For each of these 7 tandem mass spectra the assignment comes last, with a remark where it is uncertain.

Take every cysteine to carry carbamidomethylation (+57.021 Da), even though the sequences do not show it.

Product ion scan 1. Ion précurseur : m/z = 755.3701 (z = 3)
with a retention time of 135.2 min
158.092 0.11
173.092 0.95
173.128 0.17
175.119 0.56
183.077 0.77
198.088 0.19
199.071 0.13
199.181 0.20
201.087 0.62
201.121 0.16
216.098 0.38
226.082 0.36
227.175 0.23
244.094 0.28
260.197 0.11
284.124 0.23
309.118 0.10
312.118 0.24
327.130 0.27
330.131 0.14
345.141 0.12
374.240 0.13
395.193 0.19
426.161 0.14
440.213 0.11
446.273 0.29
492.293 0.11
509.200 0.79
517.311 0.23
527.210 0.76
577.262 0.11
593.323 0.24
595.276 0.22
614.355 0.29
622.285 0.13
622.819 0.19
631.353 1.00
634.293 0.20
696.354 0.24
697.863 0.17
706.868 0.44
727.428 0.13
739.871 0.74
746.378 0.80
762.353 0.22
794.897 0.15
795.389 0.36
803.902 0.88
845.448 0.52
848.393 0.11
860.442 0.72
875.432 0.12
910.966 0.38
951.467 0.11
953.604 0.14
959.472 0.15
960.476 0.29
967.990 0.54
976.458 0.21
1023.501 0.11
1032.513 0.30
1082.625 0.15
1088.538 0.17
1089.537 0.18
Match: EAENTLQSFRQDVDNASLAR (confidence 99%)
Elemental formula: C93H150N30O36 | Explained intensity: 71% | Measured neutral mass: 2263.088 Da
Explained peaks:
| m/z | ion |
|---|---|
| 158.092 | y1-NH3 |
| 173.092 | a2 |
| 175.119 | y1 |
| 183.077 | b2-H2O |
| 198.088 | int NT-H2O |
| 201.087 | b2 |
| 216.098 | int NT |
| 226.082 | int EN-H2O |
| 244.094 | int EN |
| 312.118 | b3-H2O |
| 327.130 | int ENT-H2O |
| 330.131 | b3 |
| 345.141 | int ENT |
| 426.161 | b4-H2O |
| 446.273 | y4 |
| 517.311 | y5 |
| 527.210 | b5-H2O |
| 622.819 | y11^2+ |
| 631.353 | y6 |
| 696.354 | y12^2+ |
| 739.871 | y13^2+ |
| 746.378 | y7 |
| 794.897 | y14-H2O^2+ |
| 795.389 | y14-NH3^2+ |
| 803.902 | y14^2+ |
| 845.448 | y8 |
| 860.442 | y15^2+ |
| 910.966 | y16^2+ |
| 959.472 | y17-NH3^2+ |
| 960.476 | y9 |
| 967.990 | y17^2+ |
| 1023.501 | y18-H2O^2+ |
| 1032.513 | y18^2+ |
| 1088.538 | y10 |
| 1089.537 | y10 iso1 |

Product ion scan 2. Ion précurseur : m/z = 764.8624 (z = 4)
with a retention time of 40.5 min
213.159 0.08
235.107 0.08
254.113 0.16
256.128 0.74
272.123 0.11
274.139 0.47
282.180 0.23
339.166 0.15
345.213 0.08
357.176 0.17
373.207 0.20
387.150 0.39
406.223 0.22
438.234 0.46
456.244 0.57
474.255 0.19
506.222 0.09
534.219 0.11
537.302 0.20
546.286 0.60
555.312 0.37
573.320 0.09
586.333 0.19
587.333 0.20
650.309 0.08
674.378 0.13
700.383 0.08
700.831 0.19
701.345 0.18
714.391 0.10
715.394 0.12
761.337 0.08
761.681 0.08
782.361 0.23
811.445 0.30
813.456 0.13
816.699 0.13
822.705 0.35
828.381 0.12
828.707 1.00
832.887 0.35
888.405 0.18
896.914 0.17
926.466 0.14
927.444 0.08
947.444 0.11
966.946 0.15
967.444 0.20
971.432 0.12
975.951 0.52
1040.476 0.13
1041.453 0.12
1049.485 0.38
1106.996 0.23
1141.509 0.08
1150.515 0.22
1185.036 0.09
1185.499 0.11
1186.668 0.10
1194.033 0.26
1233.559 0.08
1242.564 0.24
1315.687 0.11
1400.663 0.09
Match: SSVVTVPSSN[+0.9840]FGTQTYTCNVDHKPSNTK (confidence 99%)
Elemental formula: C129H202N36O48S | Explained intensity: 72% | Measured neutral mass: 3055.420 Da
Explained peaks:
| m/z | ion |
|---|---|
| 254.113 | int PSS-H2O |
| 256.128 | b3-H2O |
| 272.123 | int PSS |
| 274.139 | b3 |
| 345.213 | a4 |
| 373.207 | b4 |
| 387.150 | int PSSN[+0.9840] |
| 406.223 | y7^2+ |
| 456.244 | b5-H2O |
| 474.255 | b5 |
| 534.219 | int PSSN[+0.9840]F |
| 546.286 | y5 |
| 555.312 | b6-H2O |
| 573.320 | b6 |
| 650.309 | y11^2+ |
| 674.378 | y6 |
| 700.831 | y12^2+ |
| 782.361 | y13^2+ |
| 811.445 | y7 |
| 828.707 | y22^3+ |
| 832.887 | y14^2+ |
| 888.405 | y15-NH3^2+ |
| 896.914 | y15^2+ |
| 926.466 | y8 |
| 947.444 | y16^2+ |
| 966.946 | y17-H2O^2+ |
| 967.444 | y17-NH3^2+ |
| 975.951 | y17^2+ |
| 1040.476 | y18-H2O^2+ |
| 1049.485 | y18^2+ |
| 1106.996 | y19^2+ |
| 1141.509 | y20-H2O^2+ |
| 1150.515 | y20^2+ |
| 1185.036 | y21-H2O^2+ |
| 1194.033 | y21^2+ |
| 1233.559 | y22-H2O^2+ |
| 1242.564 | y22^2+ |
| 1400.663 | y12 |

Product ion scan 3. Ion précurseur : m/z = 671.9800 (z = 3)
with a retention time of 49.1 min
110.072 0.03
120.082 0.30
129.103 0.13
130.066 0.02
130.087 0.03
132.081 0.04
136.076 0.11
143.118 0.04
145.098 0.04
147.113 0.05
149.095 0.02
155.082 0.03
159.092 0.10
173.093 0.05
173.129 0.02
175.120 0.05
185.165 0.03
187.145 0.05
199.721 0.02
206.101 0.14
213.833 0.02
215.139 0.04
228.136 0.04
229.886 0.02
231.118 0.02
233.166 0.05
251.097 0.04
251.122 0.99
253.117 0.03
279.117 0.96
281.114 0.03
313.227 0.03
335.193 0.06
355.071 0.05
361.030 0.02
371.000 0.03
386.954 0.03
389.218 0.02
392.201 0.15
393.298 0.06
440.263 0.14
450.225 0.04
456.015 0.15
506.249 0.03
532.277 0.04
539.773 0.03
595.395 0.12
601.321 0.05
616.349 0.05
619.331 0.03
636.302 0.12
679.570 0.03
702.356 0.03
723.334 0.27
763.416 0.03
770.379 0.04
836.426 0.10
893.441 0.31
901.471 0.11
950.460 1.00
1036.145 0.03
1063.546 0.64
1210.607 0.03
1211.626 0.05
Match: Q[+0.9840]QDDGKMFIGGLSWDTSK (confidence 70%); else QQ[+0.9840]DDGKMFIGGLSWDTSK (confidence 25%)
Measured neutral mass: 2012.918 Da
Explained peaks, taking the likeliest candidate:
| m/z | ion |
|---|---|
| 120.082 | Imm-F |
| 129.103 | y1-H2O |
| 130.087 | y1-NH3 |
| 147.113 | y1 |
| 228.136 | int IGG |
| 251.122 | int MF-CO |
| 279.117 | int MF |
| 335.193 | y3 |
| 392.201 | int MFI |
| 450.225 | y4 |
| 532.277 | y10^2+ |
| 636.302 | y5 |
| 723.334 | y6 |
| 836.426 | y7 |
| 893.441 | y8 |
| 950.460 | y9 |
| 1063.546 | y10 |
| 1210.607 | y11 |

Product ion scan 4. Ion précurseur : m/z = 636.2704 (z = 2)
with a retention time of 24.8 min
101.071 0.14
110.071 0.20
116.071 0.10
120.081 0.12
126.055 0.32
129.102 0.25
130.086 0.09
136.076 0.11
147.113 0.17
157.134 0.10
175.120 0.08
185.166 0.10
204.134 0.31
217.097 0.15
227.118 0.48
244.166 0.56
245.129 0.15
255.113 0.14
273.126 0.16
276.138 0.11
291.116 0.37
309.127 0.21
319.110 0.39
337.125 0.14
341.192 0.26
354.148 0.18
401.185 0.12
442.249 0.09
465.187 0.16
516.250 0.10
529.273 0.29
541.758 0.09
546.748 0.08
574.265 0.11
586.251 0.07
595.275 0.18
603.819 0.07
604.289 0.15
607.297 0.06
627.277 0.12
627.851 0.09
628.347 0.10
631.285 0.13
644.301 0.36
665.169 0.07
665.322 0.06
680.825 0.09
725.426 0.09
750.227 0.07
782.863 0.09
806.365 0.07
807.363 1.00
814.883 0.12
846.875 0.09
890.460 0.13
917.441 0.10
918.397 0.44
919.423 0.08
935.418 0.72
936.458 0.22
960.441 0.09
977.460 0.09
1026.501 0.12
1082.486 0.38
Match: [+42.0106]-M[+15.9949]FQYDSTHGK (confidence 99%)
Elemental formula: C55H78N14O19S | Explained intensity: 53% | Measured neutral mass: 1270.526 Da
Explained peaks:
| m/z | ion |
|---|---|
| 101.071 | Imm-Q |
| 110.071 | Imm-H |
| 120.081 | Imm-F |
| 129.102 | y1-H2O |
| 130.086 | y1-NH3 |
| 136.076 | Imm-Y |
| 147.113 | y1 |
| 204.134 | y2 |
| 273.126 | b2-CH4SO |
| 309.127 | a2 |
| 319.110 | b2-H2O |
| 337.125 | b2 |
| 341.192 | y3 |
| 401.185 | b3-CH4SO |
| 442.249 | y4 |
| 465.187 | b3 |
| 529.273 | y5 |
| 541.758 | y9^2+ |
| 627.277 | parent-H2O^2+ |
| 644.301 | y6 |
| 807.363 | y7 |
| 918.397 | y8-NH3 |
| 935.418 | y8 |
| 1082.486 | y9 |

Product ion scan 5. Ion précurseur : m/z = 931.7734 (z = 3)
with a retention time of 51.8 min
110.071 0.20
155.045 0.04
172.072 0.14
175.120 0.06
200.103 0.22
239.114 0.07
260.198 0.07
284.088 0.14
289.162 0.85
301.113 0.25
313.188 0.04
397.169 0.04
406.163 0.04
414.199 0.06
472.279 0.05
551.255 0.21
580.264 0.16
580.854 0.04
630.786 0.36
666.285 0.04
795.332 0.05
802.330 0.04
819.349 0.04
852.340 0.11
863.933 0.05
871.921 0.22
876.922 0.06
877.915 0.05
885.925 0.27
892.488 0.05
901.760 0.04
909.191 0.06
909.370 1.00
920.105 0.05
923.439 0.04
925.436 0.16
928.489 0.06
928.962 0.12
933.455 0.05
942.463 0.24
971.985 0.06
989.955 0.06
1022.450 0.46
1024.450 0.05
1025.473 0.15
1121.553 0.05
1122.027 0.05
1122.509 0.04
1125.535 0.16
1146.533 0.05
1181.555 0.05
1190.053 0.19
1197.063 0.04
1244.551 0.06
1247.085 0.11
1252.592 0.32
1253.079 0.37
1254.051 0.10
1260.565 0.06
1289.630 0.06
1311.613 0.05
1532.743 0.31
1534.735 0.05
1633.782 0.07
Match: TIDDGIFEVKATAGDTHLGGEDFDNR (confidence 90%)
Elemental formula: C119H181N33O45 | Explained intensity: 48% | Measured neutral mass: 2792.298 Da
Explained peaks:
| m/z | ion |
|---|---|
| 110.071 | Imm-H |
| 175.120 | y1 |
| 239.114 | int TH |
| 289.162 | y2 |
| 551.255 | y4 |
| 580.264 | y10^2+ |
| 630.786 | y11^2+ |
| 666.285 | y5 |
| 795.332 | y6 |
| 852.340 | y7 |
| 877.915 | b17-NH3^2+ |
| 909.370 | y8 |
| 1022.450 | y9 |
| 1122.027 | b22^2+ |
| 1146.533 | y21^2+ |
| 1244.551 | b24-NH3^2+ |
| 1253.079 | b24^2+ |
| 1260.565 | y11 |

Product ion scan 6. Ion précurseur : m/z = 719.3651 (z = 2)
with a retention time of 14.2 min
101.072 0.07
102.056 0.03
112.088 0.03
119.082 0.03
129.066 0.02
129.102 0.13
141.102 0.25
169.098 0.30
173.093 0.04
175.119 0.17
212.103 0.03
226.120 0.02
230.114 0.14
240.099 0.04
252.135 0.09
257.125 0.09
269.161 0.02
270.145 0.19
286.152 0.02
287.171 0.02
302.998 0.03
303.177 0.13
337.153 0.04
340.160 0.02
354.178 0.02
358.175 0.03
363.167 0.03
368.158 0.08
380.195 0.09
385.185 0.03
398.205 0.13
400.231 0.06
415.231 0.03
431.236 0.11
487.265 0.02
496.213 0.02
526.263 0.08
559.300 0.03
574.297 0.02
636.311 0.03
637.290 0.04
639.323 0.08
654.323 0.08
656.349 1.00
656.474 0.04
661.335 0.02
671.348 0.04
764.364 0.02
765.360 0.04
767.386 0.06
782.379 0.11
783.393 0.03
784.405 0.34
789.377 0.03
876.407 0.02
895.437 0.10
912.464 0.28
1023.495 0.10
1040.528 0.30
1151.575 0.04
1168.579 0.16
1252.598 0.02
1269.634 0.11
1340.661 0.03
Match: PATQQQQPQQQR (confidence 99%)
Elemental formula: C58H96N22O21 | Explained intensity: 85% | Measured neutral mass: 1436.716 Da
Explained peaks:
| m/z | ion |
|---|---|
| 101.072 | Imm-Q |
| 112.088 | Imm-R-NH3 |
| 141.102 | a2 |
| 169.098 | b2 |
| 173.093 | int AT |
| 175.119 | y1 |
| 212.103 | int TQ-H2O |
| 226.120 | int QP |
| 230.114 | int TQ |
| 252.135 | b3-H2O |
| 257.125 | int QQ |
| 270.145 | b3 |
| 286.152 | y2-NH3 |
| 303.177 | y2 |
| 340.160 | int TQQ-H2O |
| 354.178 | int QQP |
| 358.175 | int TQQ |
| 380.195 | b4-H2O |
| 385.185 | int QQQ |
| 398.205 | b4 |
| 431.236 | y3 |
| 526.263 | b5 |
| 559.300 | y4 |
| 636.311 | b6-H2O |
| 637.290 | b6-NH3 |
| 639.323 | y5-NH3 |
| 654.323 | b6 |
| 656.349 | y5 |
| 764.364 | b7-H2O |
| 765.360 | b7-NH3 |
| 767.386 | y6-NH3 |
| 782.379 | b7 |
| 784.405 | y6 |
| 895.437 | y7-NH3 |
| 912.464 | y7 |
| 1023.495 | y8-NH3 |
| 1040.528 | y8 |
| 1168.579 | y9 |
| 1252.598 | y10-NH3 |
| 1269.634 | y10 |
| 1340.661 | y11 |

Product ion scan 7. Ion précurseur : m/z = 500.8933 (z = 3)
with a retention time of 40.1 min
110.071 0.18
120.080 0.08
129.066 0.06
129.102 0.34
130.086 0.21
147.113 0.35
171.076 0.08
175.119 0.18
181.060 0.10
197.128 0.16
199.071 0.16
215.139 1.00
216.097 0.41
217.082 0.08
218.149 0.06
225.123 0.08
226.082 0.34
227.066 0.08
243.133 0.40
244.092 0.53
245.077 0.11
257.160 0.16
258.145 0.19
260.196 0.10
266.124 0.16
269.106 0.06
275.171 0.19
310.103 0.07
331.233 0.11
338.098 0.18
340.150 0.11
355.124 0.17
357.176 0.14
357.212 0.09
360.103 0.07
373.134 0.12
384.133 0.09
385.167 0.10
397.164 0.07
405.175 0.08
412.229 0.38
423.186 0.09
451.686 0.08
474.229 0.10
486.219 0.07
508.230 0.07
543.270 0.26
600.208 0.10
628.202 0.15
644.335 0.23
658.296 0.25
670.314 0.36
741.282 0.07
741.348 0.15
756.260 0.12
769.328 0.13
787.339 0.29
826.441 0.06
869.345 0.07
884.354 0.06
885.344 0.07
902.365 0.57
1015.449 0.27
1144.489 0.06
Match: LENELDEDMHQK (confidence 99%)
Elemental formula: C61H97N17O25S | Explained intensity: 73% | Measured neutral mass: 1499.658 Da
Explained peaks:
| m/z | ion |
|---|---|
| 110.071 | Imm-H |
| 129.102 | y1-H2O |
| 130.086 | y1-NH3 |
| 147.113 | y1 |
| 215.139 | a2 |
| 216.097 | int EN-CO |
| 217.082 | int DE-CO |
| 225.123 | b2-H2O |
| 226.082 | int EN-H2O |
| 227.066 | int DE-H2O |
| 243.133 | b2 |
| 244.092 | int EN |
| 245.077 | int DE |
| 257.160 | y2-H2O |
| 258.145 | y2-NH3 |
| 266.124 | int HQ |
| 269.106 | int MH |
| 275.171 | y2 |
| 340.150 | b3-NH3 |
| 355.124 | int ENE-H2O |
| 357.176 | b3 |
| 360.103 | int DED |
| 373.134 | int ENE |
| 384.133 | int DMH |
| 385.167 | y6-H2O^2+ |
| 397.164 | int MHQ |
| 412.229 | y3 |
| 451.686 | y7^2+ |
| 486.219 | b4 |
| 508.230 | y8^2+ |
| 543.270 | y4 |
| 658.296 | y5 |
| 769.328 | y6-H2O |
| 787.339 | y6 |
| 884.354 | y7-H2O |
| 885.344 | y7-NH3 |
| 902.365 | y7 |
| 1015.449 | y8 |
| 1144.489 | y9 |

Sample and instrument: organism=Homo sapiens. Note that fragmentation was by HCD.